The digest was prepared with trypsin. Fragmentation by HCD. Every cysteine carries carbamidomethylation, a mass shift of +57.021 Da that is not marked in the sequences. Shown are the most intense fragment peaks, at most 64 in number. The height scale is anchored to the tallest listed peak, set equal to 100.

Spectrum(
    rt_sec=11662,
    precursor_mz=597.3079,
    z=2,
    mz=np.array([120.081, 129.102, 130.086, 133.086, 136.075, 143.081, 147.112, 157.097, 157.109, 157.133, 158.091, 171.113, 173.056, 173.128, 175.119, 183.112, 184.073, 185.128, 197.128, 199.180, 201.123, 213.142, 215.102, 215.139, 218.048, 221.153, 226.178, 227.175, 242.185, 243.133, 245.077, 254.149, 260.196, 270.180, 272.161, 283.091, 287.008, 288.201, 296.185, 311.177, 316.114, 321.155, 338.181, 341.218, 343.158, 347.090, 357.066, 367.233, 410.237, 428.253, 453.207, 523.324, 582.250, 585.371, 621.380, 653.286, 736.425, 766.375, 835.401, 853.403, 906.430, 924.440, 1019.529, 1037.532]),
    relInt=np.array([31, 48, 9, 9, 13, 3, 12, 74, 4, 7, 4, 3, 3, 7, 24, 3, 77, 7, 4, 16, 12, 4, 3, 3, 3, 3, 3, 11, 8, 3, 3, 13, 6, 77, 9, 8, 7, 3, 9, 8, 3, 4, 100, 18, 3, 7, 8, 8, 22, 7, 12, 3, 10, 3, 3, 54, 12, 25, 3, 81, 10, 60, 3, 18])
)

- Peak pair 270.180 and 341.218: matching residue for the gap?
  The spacing of 71.038 matches alanine (A), whose residue mass is 71.037.

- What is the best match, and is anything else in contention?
  * (carb)-LLASIAEDYR	0.99

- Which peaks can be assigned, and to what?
  338.18: y(2), 853.40: y(7), 270.18: b(2), 157.10: b(1), 924.44: y(8), 653.29: y(5), 129.10: a(1), 766.38: y(6), 175.12: y(1), 410.24: b(4)-H2O, 341.22: b(3), 1037.53: y(9), 254.15: internal LAS-H2O, 136.08: imm. Y, 453.21: y(3), 201.12: internal SI, 906.43: y(8)-H2O, 582.25: y(4), 272.16: internal LAS, 242.19: a(2), 185.13: internal LA, 173.13: internal SI-CO, 157.13: internal LA-CO, 428.25: b(4), 321.16: y(2)-NH3, 157.11: y(1)-H2O, 158.09: y(1)-NH3, 316.11: internal AED, 245.08: internal ED, 183.11: internal SI-H2O, 835.40: y(7)-H2O, 523.32: b(5)-H2O

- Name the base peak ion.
  It is y(2) at m/z 338.181: the last 2 residues (YR), charge 1+.

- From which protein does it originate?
  GTPase-activating protein and VPS9 domain-containing protein 1 (GAPVD1, Q14C86), residues 1199 to 1208.

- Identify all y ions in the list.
  y1, y2, y3, y4, y5, y6, y7, y8 and y9.